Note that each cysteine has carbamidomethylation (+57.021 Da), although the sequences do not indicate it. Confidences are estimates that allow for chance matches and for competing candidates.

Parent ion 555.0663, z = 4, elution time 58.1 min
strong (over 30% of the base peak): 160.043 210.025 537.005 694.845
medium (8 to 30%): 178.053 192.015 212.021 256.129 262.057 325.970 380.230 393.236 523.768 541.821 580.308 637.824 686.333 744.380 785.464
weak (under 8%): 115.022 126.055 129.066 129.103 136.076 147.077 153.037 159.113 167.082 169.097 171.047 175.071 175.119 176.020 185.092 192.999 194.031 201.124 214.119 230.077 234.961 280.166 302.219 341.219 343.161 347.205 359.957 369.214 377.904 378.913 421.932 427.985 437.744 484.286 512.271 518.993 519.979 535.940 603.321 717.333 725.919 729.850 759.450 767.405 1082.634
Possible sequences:
- EKPQANVPSALPSLPAGSGLKR | 60%
Explained peaks: 169.10 [b3-H2O++], 175.12 [y1+], 393.24 [y8++], 484.29 [y15+++], 541.82 [y11++], 725.92 [y15++], 767.41 [b7+], 785.46 [y8+], 1082.63 [y11+]

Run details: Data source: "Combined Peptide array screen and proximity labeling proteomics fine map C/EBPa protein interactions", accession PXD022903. The material is from Homo sapiens. Conditions of this sample: strain: NB4; material: cells; extract: neutravidin pulldown of biotinylated proteins; method: BioID, label-free DDA, Q Exactive HF-X. Digestion was done with trypsin. Fragmented using HCD.